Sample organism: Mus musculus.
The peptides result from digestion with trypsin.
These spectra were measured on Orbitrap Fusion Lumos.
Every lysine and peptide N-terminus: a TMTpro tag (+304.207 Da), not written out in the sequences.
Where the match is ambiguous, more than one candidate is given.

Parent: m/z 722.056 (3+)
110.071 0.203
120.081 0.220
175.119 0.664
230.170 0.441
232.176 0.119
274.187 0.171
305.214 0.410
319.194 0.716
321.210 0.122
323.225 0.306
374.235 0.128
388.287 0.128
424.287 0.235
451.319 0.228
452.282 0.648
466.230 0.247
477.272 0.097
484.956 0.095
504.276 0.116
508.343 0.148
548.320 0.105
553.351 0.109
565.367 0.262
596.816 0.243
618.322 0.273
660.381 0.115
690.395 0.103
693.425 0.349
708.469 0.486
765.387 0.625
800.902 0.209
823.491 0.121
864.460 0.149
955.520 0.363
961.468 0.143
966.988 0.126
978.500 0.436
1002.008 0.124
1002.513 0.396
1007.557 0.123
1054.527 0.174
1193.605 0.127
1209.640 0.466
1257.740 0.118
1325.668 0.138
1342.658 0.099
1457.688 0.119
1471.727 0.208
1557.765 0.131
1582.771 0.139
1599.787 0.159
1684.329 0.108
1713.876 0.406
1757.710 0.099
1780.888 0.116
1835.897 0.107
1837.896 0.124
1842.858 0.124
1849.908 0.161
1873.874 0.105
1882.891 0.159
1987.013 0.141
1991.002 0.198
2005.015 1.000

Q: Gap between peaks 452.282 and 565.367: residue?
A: Peak-to-peak difference 113.085; matches leucine or isoleucine (L/I), residue mass 113.084.

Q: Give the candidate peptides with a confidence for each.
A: FIQFDQEEDTKR (99%)

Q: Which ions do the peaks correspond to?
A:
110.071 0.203 [unknown]
120.081 0.220 [imm F]
175.119 0.664 [y1]
230.170 0.441 [unknown]
232.176 0.119 [unknown]
274.187 0.171 [unknown]
305.214 0.410 [whole tag]
319.194 0.716 [unknown]
321.210 0.122 [unknown]
323.225 0.306 [unknown]
374.235 0.128 [unknown]
388.287 0.128 [unknown]
424.287 0.235 [a1]
451.319 0.228 [unknown]
452.282 0.648 [b1]
466.230 0.247 [unknown]
477.272 0.097 [unknown]
484.956 0.095 [unknown]
504.276 0.116 [unknown]
508.343 0.148 [unknown]
548.320 0.105 [unknown]
553.351 0.109 [unknown]
565.367 0.262 [b2]
596.816 0.243 [y7-NH3^2]
618.322 0.273 [unknown]
660.381 0.115 [unknown]
690.395 0.103 [unknown]
693.425 0.349 [b3]
708.469 0.486 [y3]
765.387 0.625 [unknown]
800.902 0.209 [unknown]
823.491 0.121 [y4]
864.460 0.149 [unknown]
955.520 0.363 [b5]
961.468 0.143 [unknown]
966.988 0.126 [unknown]
978.500 0.436 [unknown]
1002.008 0.124 [unknown]
1002.513 0.396 [unknown]
1007.557 0.123 [unknown]
1054.527 0.174 [unknown]
1193.605 0.127 [unknown]
1209.640 0.466 [y7]
1257.740 0.118 [unknown]
1325.668 0.138 [unknown]
1342.658 0.099 [unknown]
1457.688 0.119 [unknown]
1471.727 0.208 [y9]
1557.765 0.131 [unknown]
1582.771 0.139 [y10-NH3]
1599.787 0.159 [y10]
1684.329 0.108 [unknown]
1713.876 0.406 [unknown]
1757.710 0.099 [unknown]
1780.888 0.116 [unknown]
1835.897 0.107 [unknown]
1837.896 0.124 [unknown]
1842.858 0.124 [unknown]
1849.908 0.161 [unknown]
1873.874 0.105 [unknown]
1882.891 0.159 [unknown]
1987.013 0.141 [unknown]
1991.002 0.198 [unknown]
2005.015 1.000 [unknown]

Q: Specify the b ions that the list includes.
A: b1, b2, b3 and b5.

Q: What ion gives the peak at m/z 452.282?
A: Assignment for m/z 452.282: b1, i.e. the first residue (F), charge 1+.